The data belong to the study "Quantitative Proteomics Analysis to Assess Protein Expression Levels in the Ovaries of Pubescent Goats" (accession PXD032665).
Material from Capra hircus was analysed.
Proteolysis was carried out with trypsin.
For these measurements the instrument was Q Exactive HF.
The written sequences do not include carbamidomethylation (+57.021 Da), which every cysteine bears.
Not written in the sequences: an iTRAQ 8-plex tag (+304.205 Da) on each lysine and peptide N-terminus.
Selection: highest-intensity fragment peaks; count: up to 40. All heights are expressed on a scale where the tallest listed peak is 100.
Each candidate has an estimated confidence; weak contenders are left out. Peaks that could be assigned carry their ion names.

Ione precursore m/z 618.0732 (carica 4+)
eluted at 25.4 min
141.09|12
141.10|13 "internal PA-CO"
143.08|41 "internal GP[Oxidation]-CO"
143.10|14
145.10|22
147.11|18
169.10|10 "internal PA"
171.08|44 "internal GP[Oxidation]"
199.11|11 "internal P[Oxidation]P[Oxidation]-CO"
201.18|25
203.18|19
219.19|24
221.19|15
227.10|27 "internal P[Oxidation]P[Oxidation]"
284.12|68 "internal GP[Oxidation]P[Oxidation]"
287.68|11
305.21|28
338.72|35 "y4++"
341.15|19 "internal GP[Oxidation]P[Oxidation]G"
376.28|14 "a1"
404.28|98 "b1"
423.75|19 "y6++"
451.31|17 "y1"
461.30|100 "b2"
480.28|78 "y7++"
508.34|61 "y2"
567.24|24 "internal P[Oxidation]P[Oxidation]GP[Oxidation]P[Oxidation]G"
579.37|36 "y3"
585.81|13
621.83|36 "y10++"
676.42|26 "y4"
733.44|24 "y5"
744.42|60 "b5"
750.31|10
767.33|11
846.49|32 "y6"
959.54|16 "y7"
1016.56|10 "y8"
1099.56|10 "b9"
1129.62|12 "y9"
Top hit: VGP[Oxidation]P[Oxidation]GPSGNAGP[Oxidation]P[Oxidation]GP[Oxidation]P[Oxidation]GPAGK, probability 0.70
Measured neutral mass: 2468.264 Da